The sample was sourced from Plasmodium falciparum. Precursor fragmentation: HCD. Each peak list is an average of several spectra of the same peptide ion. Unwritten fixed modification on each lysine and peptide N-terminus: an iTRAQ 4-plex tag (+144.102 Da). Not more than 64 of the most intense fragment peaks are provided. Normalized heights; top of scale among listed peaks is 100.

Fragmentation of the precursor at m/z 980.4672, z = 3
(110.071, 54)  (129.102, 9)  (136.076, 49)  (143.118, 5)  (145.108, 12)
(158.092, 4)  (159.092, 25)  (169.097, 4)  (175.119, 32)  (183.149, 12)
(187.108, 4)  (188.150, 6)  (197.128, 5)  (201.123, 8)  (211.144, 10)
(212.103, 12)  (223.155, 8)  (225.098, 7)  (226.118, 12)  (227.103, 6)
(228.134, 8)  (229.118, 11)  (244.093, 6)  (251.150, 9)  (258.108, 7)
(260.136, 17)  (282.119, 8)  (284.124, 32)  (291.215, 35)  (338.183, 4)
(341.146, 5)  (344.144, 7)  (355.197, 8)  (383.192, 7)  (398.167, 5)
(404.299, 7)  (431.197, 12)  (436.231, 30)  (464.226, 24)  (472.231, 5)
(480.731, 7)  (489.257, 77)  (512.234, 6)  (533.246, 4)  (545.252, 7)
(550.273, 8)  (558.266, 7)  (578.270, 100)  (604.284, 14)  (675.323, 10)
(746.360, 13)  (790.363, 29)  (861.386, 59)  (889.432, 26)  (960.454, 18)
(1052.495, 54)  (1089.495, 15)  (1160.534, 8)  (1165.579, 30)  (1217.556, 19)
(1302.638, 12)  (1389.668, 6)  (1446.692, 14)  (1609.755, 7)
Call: DGFNPADVEAGLYGSHLYVWDWQR, probability 0.99
Formula: C133[13C]3H187N34[15N]O39 | Calculated mass: 2938.3796 Da | Order not fixed by the main ion series: G2-F3, W22-Q23
Peak annotations:
(110.071, 54)[immonium H]  (129.102, 9)[unknown]  (136.076, 49)[immonium Y]  (143.118, 5)[unknown]  (145.108, 12)[whole tag]
(158.092, 4)[y(1)-NH3]  (159.092, 25)[immonium W]  (169.097, 4)[PA internal]  (175.119, 32)[y(1)]  (183.149, 12)[unknown]
(187.108, 4)[unknown]  (188.150, 6)[unknown]  (197.128, 5)[unknown]  (201.123, 8)[VE-CO internal]  (211.144, 10)[unknown]
(212.103, 12)[NP internal]  (223.155, 8)[HL-CO internal]  (225.098, 7)[SH internal]  (226.118, 12)[unknown]  (227.103, 6)[unknown]
(228.134, 8)[unknown]  (229.118, 11)[VE internal]  (244.093, 6)[unknown]  (251.150, 9)[HL internal]  (258.108, 7)[EAG internal]
(260.136, 17)[b(1)]  (282.119, 8)[GSH internal]  (284.124, 32)[PAD internal]  (291.215, 35)[unknown]  (338.183, 4)[SHL internal]
(341.146, 5)[unknown]  (344.144, 7)[DVE internal]  (355.197, 8)[unknown]  (383.192, 7)[PADV internal]  (398.167, 5)[NPAD internal]
(404.299, 7)[unknown]  (431.197, 12)[unknown]  (436.231, 30)[a(3)]  (464.226, 24)[b(3)]  (472.231, 5)[y(3)-NH3]
(480.731, 7)[unknown]  (489.257, 77)[y(3)]  (512.234, 6)[PADVE internal]  (533.246, 4)[unknown]  (545.252, 7)[unknown]
(550.273, 8)[a(4)]  (558.266, 7)[unknown]  (578.270, 100)[b(4)]  (604.284, 14)[y(4)]  (675.323, 10)[b(5)]
(746.360, 13)[b(6)]  (790.363, 29)[y(5)]  (861.386, 59)[b(7)]  (889.432, 26)[y(6)]  (960.454, 18)[b(8)]
(1052.495, 54)[y(7)]  (1089.495, 15)[b(9)]  (1160.534, 8)[b(10)]  (1165.579, 30)[y(8)]  (1217.556, 19)[b(11)]
(1302.638, 12)[y(9)]  (1389.668, 6)[y(10)]  (1446.692, 14)[y(11)]  (1609.755, 7)[y(12)]